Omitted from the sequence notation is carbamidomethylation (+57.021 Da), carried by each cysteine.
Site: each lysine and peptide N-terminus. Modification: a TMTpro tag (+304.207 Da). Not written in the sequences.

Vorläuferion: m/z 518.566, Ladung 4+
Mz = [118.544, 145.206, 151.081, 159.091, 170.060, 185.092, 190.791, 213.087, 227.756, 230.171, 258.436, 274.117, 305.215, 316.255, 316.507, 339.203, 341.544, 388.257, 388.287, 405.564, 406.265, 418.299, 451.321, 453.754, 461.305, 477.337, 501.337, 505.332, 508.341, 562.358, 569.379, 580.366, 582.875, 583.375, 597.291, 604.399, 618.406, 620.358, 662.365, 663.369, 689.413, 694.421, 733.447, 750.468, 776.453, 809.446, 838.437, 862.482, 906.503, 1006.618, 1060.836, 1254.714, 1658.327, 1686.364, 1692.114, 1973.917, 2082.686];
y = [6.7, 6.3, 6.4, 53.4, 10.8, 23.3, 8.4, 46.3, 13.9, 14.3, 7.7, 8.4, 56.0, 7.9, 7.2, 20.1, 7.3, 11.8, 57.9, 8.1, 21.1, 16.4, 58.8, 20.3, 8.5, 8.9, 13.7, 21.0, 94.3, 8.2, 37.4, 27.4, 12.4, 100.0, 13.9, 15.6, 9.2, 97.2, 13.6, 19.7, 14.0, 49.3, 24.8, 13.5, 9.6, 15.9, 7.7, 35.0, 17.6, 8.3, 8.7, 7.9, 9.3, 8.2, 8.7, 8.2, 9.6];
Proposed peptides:
1. TVDLKPDWGK, high
Modifications: only the fixed ones | Molecular formula: C77[13C]21H158N16[15N]6O25 | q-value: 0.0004 | Protein: Stress-induced-phosphoprotein 1 (STIP1, P31948) | Position in protein: 64-73 | Organism: Homo sapiens | Neutral mass: 2070.235 Da | Order not shown by the fragments: none
Fragment assignments: 451.321 [y(1)], 508.341 [y(2)], 694.421 [y(3)], 809.446 [y(4)], 906.503 [y(5)], 453.754 [y(5)^2], 406.265 [b(1)], 505.332 [b(2)], 620.358 [b(3)], 733.447 [b(4)], 583.375 [b(5)^2], 689.413 [b(7)^2], 339.203 [y(3)-NH3^2], 477.337 [a(2)], 185.092 [int(PD-CO)], 213.087 [int(PD)], 159.091 [Imm-W], 305.215 [cleaved tag]

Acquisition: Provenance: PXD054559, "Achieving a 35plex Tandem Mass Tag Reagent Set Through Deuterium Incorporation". Organism(s): Homo sapiens. The proteins were cleaved with trypsin. Fragmentation = HCD.